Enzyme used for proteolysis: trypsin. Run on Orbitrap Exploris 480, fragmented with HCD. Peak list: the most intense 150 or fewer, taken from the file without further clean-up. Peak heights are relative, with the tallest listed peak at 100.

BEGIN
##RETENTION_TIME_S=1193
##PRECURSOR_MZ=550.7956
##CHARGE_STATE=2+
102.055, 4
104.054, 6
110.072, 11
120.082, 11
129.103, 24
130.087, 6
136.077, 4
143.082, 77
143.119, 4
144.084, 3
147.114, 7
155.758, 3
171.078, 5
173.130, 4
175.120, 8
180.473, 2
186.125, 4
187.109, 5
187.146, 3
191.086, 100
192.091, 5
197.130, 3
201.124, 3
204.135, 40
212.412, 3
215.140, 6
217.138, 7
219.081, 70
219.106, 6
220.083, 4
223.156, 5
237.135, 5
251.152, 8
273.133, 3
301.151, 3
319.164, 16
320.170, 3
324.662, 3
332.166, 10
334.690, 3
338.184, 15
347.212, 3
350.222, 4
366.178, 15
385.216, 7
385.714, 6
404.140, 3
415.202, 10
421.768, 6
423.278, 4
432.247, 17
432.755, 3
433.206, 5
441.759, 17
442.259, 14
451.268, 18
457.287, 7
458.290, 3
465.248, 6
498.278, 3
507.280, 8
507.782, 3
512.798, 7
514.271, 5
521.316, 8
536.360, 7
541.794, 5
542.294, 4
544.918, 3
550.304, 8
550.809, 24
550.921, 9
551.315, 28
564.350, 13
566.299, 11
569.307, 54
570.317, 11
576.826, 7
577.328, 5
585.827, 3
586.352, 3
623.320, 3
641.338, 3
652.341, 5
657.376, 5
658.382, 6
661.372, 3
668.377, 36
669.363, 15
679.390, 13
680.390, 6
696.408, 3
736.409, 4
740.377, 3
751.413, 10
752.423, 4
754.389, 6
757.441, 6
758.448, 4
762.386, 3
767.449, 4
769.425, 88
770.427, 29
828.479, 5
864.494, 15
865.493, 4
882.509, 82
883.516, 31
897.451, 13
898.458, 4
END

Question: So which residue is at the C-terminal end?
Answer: K, lysine.

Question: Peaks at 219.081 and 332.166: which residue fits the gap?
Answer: A difference of 113.085 is observed; it matches leucine or isoleucine (L/I), residue mass 113.084.

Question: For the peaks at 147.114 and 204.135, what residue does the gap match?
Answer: Difference 57.021, in line with glycine (G) (residue mass 57.021).

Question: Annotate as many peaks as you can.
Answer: 104.054 = Imm-M, 110.072 = Imm-H, 129.103 = y1-H2O, 130.087 = y1-NH3, 147.114 = y1, 173.130 = int(TV-CO), 186.125 = y2-H2O, 187.109 = y2-NH3, 187.146 = int(LT-CO), 191.086 = a2, 192.091 = a2 isotope, 197.130 = int(LT-H2O), 201.124 = int(TV), 204.135 = y2, 215.140 = int(LT), 219.081 = b2, 220.083 = b2 isotope, 223.156 = int(HI-CO), 237.135 = int(VH), 251.152 = int(HI), 301.151 = y3-H2O, 319.164 = y3, 320.170 = y3 isotope, 332.166 = b3, 334.690 = y6++, 338.184 = int(TVH), 350.222 = int(VHI), 366.178 = int(HID), 385.216 = y7++, 385.714 = y7++ isotope, 415.202 = b4-H2O, 432.247 = y4, 432.755 = y8-H2O++, 441.759 = y8++, 442.259 = y8++ isotope, 451.268 = int(LTVH), 465.248 = int(VHID), 498.278 = y9-H2O++, 507.280 = y9++, 507.782 = y9++ isotope, 514.271 = b5-H2O, 541.794 = precursor-H2O++, 542.294 = precursor-H2O++ isotope, 569.307 = y5, 668.377 = y6, 751.413 = y7-H2O, 752.423 = y7-H2O isotope, 769.425 = y7, 770.427 = y7 isotope, 864.494 = y8-H2O, 865.493 = y8-H2O isotope, 882.509 = y8, 883.516 = y8 isotope, 897.451 = b8, 898.458 = b8 isotope

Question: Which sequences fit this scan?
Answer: SMLTVHIDGK - secure